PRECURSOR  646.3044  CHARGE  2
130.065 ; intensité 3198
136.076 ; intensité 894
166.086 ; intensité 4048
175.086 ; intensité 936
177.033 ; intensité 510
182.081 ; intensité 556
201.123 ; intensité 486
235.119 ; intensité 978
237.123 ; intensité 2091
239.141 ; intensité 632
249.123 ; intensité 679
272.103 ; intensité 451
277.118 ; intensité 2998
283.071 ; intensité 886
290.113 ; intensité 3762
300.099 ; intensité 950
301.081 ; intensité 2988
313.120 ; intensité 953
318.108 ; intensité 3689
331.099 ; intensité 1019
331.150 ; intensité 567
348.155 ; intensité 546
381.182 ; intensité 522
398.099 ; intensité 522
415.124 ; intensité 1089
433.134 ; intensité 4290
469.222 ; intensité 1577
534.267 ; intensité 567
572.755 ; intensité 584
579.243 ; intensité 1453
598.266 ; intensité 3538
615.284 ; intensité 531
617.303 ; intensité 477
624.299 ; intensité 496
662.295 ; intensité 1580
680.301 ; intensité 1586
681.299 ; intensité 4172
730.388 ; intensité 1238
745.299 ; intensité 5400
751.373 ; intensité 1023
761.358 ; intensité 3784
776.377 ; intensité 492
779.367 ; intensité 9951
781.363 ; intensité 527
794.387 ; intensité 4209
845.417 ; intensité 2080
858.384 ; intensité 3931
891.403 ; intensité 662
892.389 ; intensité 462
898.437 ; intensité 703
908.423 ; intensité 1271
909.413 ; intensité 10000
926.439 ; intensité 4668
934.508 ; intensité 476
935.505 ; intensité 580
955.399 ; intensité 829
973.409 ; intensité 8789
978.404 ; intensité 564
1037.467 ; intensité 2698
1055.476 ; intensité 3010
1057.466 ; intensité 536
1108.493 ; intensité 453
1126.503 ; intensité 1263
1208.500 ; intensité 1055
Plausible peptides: {"HPNTETVFEAF": "99%"}
Molecular formula: C59H82N14O19
Explained intensity: 45%
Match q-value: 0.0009
Marked peaks: 166.086 = y1; 201.123 = internal-TV; 235.119 = b2; 237.123 = y2; 249.123 = internal-FE-CO; 277.118 = internal-FE; 331.150 = b3-H2O; 348.155 = y3-H2O; 381.182 = b7-H2O^2; 579.243 = b5; 662.295 = b6-H2O; 680.301 = b6; 751.373 = a7; 761.358 = b7-H2O; 779.367 = b7; 898.437 = a8; 908.423 = b8-H2O; 909.413 = b8-NH3; 926.439 = b8; 1037.467 = b9-H2O; 1055.476 = b9; 1057.466 = y9; 1108.493 = b10-H2O; 1126.503 = b10

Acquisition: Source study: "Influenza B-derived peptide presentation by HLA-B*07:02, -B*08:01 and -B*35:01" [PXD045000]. This one is from Homo sapiens. Sample details: strain: C1R.B*35:01; material: B-lymphoblastoid cells; genotype: transfected with HLA-B*35:01; treatment: uninfected; extract: HLA class I peptides immunopurified with W6/32 antibody; fraction: pool 7. A protease was not used on the sample before the peptides were measured. Instrument for these spectra: Q Exactive.